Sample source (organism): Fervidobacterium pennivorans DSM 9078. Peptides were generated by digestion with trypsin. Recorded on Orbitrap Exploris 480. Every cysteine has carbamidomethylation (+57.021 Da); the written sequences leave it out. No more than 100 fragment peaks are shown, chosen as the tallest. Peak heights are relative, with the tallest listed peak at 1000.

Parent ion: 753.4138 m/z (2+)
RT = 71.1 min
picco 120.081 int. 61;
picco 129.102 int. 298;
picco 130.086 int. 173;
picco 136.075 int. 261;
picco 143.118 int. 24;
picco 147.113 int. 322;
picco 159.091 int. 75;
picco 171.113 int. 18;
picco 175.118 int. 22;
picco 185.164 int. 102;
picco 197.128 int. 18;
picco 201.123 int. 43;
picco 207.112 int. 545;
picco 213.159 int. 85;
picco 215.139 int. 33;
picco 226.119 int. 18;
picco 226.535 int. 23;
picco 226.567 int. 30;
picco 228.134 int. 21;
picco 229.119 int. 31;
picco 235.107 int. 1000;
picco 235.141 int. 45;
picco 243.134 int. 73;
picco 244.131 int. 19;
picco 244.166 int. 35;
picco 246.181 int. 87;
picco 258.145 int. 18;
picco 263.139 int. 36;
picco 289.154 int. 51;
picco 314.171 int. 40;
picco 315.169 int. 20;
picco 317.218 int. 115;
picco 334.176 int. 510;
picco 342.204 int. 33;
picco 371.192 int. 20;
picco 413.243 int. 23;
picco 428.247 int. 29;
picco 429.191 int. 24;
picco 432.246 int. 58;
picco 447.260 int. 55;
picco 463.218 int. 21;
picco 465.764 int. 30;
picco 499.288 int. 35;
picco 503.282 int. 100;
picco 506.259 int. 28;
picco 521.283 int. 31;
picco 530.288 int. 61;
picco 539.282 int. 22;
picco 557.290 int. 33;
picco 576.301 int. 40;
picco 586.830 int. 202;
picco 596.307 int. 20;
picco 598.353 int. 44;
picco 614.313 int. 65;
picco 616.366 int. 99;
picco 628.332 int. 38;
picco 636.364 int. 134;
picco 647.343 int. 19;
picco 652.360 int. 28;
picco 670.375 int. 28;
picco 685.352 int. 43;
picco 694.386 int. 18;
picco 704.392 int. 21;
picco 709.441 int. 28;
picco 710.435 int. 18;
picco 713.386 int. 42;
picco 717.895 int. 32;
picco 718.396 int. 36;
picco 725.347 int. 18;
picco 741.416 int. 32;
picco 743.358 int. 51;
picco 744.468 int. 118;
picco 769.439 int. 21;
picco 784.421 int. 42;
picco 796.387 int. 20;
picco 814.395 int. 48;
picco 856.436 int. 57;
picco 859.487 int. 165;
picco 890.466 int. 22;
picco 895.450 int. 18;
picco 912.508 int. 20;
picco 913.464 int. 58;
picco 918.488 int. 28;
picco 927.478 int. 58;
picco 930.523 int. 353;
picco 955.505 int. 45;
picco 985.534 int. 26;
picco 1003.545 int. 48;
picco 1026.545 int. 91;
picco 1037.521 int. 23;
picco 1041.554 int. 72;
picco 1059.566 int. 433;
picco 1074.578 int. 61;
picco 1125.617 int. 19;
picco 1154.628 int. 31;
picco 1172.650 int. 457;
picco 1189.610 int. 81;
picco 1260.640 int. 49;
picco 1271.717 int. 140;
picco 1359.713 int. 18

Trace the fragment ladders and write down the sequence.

Precursor (2+) at m/z 753.4138: neutral mass 1504.813 Da.

Take water plus a proton (19.018) as the start and read the y series from the C-terminus:
y1 147.113: +128.095 = K
y2 246.181: +99.068 = V
y3 317.218: +71.037 = A
y4 432.246: +115.028 = D
y5 503.282: +71.036 = A
y6 616.366: +113.084 = L/I
y8 859.487: +243.121 = a gap that could be D + K, or R + S
y9 930.523: +71.036 = A
y10 1059.566: +129.043 = E
y11 1172.650: +113.084 = L/I
y12 1271.717: +99.067 = V
Difference between MH+ and the last y ion: 234.10 = a gap that could be A + Y, or F + S, or H + P

From the N-terminus, the b series, with one proton (1.007) as its origin:
b2 235.107: +234.100 = a gap that could be A + Y, or F + S, or H + P
b3 334.176: +99.069 = V
b4 447.260: +113.084 = L/I
b5 576.301: +129.041 = E
b6 647.343: +71.042 = A
b8 890.466: +243.123 = a gap that could be D + K, or R + S
b9 1003.545: +113.079 = L/I
b10 1074.578: +71.033 = A
b11 1189.610: +115.032 = D
b12 1260.640: +71.030 = A
b13 1359.713: +99.073 = V
Difference between MH+ less water and the last b ion: 128.10 = K

These steps get as far as <gap 234.100>VLEA<gap 243.123>LADAVK, leaving the gaps open. L stands for leucine or isoleucine, which have the same mass.

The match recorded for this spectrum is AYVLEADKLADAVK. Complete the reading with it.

- AY: calculated 234.100, observed 234.100
- DK: calculated 243.122, observed 243.123
Total: 1504.814 Da calculated, 1504.813 Da from the precursor.

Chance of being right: 0.99
Identified fragments:
y1-H2O 129.102
y1-NH3 130.086
imm. Y 136.075
int AV-CO 143.118
y1 147.113
int AV 171.113
int VL-CO 185.164
a2 207.112
int VL 213.159
int LE-CO 215.139
b2 235.107
int LE 243.134
int DK 244.131
y2 246.181
int YV 263.139
int LEA 314.171
y3 317.218
b3 334.176
int VLE 342.204
int LADA 371.192
int ADKL 428.247
y4 432.246
b4 447.260
y9++ 465.764
y5 503.282
y10-H2O++ 521.283
y10++ 530.288
b5 576.301
y11++ 586.830
y6-H2O 598.353
y6 616.366
y12++ 636.364
b6 647.343
y13++ 717.895
y13++ isotope 718.396
y8 859.487
b8 890.466
y9-H2O 912.508
y9 930.523
b9-H2O 985.534
b9 1003.545
y10-H2O 1041.554
y10 1059.566
b10 1074.578
y11 1172.650
b11 1189.610
b12 1260.640
y12 1271.717
b13 1359.713